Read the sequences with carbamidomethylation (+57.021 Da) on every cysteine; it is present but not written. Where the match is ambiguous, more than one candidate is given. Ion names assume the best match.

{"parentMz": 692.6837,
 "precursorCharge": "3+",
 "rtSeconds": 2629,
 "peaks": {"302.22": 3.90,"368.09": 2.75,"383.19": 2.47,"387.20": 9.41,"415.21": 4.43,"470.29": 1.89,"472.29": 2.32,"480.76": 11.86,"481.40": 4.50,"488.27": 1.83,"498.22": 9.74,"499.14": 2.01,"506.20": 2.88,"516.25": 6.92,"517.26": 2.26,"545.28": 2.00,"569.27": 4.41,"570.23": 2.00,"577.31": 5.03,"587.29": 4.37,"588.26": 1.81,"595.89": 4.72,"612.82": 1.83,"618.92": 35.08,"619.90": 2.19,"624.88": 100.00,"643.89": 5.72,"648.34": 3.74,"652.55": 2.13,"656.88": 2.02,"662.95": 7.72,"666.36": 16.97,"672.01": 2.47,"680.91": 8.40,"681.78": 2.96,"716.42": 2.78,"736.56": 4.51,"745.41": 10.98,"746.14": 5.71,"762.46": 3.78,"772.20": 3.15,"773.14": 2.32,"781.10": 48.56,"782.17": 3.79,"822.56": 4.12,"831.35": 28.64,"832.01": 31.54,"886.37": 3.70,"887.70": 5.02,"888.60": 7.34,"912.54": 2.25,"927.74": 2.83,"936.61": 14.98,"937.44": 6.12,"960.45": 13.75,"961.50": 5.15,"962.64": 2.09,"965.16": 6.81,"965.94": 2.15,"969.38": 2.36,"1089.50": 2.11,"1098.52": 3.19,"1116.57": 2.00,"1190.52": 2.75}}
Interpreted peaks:
y4	506.20
y5	577.31
y6	648.34
y7	762.46
y9	960.45
y9++	480.76
y10	1089.50
y10++	545.28
y11	1190.52
y11++	595.89
y12++	652.55
y13++	680.91
y15++	781.10
y16++	831.35
y18++	936.61
y18+++	624.88
y19++	965.16
b3	302.22
b4	415.21
b5	516.25
b6	587.29
b7	716.42
b9	886.37
b11	1116.57
y18-H2O+++	618.92
b5-H2O	498.22
b6-H2O	569.27
a4 or b8++	387.20
b5-H2O isotope	499.14
b5 isotope	517.26
b6-H2O isotope	570.23
b6 isotope	588.26
y9 isotope	961.50
Top candidate: FGPLTAEGITEPTNAADHTK(+6) [0.99]
PTMs: a heavy SILAC label on K20
Monoisotopic mass: 2075.0267 Da
Explained intensity: 70%
Bonds covered: 15 of 19
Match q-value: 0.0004

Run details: The analysed material came from Mus musculus. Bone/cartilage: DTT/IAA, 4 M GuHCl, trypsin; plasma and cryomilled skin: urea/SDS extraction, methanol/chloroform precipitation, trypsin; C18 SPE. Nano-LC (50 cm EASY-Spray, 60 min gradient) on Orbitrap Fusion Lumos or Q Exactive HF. Experimental condition: treatment: pulsed SILAC heavy lysine diet. Digestion enzyme: trypsin. The fragments were produced by CID. Low-resolution MS/MS; allow 0.5 m/z on fragment masses.